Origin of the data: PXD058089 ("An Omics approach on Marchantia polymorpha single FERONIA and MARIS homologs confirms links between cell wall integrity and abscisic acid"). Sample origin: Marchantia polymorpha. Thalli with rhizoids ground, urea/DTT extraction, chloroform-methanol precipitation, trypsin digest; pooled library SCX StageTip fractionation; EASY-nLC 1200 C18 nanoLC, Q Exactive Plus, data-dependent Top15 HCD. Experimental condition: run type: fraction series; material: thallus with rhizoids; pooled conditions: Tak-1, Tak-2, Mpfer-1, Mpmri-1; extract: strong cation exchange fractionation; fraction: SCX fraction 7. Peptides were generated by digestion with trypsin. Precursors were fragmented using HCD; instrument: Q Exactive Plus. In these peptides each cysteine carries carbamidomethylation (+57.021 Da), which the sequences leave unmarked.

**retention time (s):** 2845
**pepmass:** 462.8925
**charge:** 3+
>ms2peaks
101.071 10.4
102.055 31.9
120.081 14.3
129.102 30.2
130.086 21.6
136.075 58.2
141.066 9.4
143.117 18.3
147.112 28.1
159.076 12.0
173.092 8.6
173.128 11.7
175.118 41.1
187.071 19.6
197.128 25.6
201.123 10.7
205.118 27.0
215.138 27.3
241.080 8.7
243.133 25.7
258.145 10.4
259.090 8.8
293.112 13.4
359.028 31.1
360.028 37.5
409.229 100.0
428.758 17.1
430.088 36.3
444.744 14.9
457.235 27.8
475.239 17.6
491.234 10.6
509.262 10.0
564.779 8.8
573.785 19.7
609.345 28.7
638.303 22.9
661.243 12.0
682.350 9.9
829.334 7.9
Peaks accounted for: y1 +R (175.118) | y3 +PH (409.229) | y3 2+ (205.118) | y5 +SI (609.345) | y8-NH3 2+ (475.239) | b2-NH3 (241.080) | b5-H2O (661.243) | a1 (101.071) | imm. E (102.055) | imm. Y (136.075)
First choice: QEYEEVSIPHR (highly likely)
Elemental formula: C60H91N17O21
Mass error: -1.3 ppm
Bonds covered: 3 of 10
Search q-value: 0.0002
Neutral mass: 1385.656 Da
Order not fixed by the main ion series: Q1-V6, S7-I8, P9-H10